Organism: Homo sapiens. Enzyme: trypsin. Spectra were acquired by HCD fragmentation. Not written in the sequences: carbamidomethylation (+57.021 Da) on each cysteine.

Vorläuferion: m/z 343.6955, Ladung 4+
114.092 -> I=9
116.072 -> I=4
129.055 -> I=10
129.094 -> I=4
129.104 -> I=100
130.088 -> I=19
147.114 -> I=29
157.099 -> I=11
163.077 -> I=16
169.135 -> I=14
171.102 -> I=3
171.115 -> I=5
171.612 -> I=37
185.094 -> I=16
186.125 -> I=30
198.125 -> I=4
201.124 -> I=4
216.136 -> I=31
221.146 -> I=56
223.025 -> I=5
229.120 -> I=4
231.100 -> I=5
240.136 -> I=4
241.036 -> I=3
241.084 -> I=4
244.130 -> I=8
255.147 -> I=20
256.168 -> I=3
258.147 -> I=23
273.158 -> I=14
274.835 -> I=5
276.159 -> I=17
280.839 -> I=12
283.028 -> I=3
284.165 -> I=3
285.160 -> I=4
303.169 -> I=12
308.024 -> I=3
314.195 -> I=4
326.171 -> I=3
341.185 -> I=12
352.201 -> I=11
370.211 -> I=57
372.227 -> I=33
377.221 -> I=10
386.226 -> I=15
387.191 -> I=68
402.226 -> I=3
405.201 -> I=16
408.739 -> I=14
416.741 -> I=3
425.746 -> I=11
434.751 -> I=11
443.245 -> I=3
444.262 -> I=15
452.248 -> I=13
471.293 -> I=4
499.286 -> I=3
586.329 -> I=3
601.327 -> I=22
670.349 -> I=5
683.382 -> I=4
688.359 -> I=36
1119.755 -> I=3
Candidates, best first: {"GKSPVSKSPVEEK": "firm, 99%"}
Elemental formula: C59H102N16O21 | Calculated monoisotopic mass: 1370.7405 Da | Matched intensity: 66% | Cleavages seen: 10 of 12 | Protein's organism: Homo sapiens | Neutral mass: 1370.753 Da | Residues whose order the peaks leave open: G1-K2, S6-K7
Fragment matches:
  147.114 y1+
  276.159 y2+
  405.201 y3+
  601.327 y5+
  688.359 y6+
  452.248 y8++
  186.125 b2+
  273.158 b3+
  370.211 b4+
  386.226 b8++
  434.751 b9++
  129.104 y1-H2O+
  130.088 y1-NH3+
  258.147 y2-H2O+
  387.191 y3-H2O+
  670.349 y6-H2O+
  443.245 y8-H2O++
  255.147 b3-H2O+
  352.201 b4-H2O+
  377.221 b8-H2O++
  425.746 b9-H2O++
  157.099 internal SP-CO
  185.094 internal SP
  198.125 internal KS-H2O
  201.124 internal VE-CO
  216.136 internal KS
  229.120 internal VE
  284.165 internal SPV
  285.160 internal SKS-H2O
  303.169 internal SKS
  326.171 internal PVE